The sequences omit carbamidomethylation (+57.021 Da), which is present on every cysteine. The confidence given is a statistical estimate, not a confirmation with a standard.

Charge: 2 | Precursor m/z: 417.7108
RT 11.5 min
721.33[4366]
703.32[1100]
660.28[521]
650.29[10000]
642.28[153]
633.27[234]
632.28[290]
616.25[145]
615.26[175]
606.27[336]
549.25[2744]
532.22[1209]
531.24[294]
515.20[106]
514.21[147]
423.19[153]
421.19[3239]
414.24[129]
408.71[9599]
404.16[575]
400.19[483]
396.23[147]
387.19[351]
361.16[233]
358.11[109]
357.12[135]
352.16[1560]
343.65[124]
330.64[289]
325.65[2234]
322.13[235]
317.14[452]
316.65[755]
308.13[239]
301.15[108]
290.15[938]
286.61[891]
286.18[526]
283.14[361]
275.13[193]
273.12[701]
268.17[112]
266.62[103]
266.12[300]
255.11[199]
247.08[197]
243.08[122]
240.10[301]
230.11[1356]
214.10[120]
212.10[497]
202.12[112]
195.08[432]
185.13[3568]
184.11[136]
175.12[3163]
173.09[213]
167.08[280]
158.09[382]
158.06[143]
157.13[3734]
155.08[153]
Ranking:
- AITGADMR (prob. 60%)
- AITGAMDR (prob. 20%)
The peaks leave doubt about the order of one residue pair.
Fragment assignments (best match): {"y1 +R": 175.12, "y3 +DM": 421.19, "y5 +GA": 549.25, "y5 2+": 275.13, "y6 +T": 650.29, "y6 2+": 325.65, "b2 +AI": 185.13, "b3 +T": 286.18, "b5 +GA": 414.24, "y1-NH3": 158.09, "y3-NH3": 404.16, "y5-H2O": 531.24, "y5-NH3": 532.22, "y5-H2O 2+": 266.12, "y6-H2O": 632.28, "y6-NH3": 633.27, "y6-H2O 2+": 316.65, "b3-H2O": 268.17, "b5-H2O": 396.23, "a2": 157.13, "parent-H2O 2+": 408.71, "int(TGA-H2O)": 212.10, "int(TGA)": 230.11, "int(DM)": 247.08}

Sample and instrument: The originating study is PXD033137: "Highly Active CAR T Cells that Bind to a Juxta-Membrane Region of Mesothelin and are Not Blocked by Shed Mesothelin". Sample origin: Homo sapiens. Sample details: extract: anti-MSLN affinity-purified shed MSLN, trypsin digest; fraction: fraction 4. Proteolysis: trypsin. The mass spectrometer used for acquisition was Orbitrap Fusion.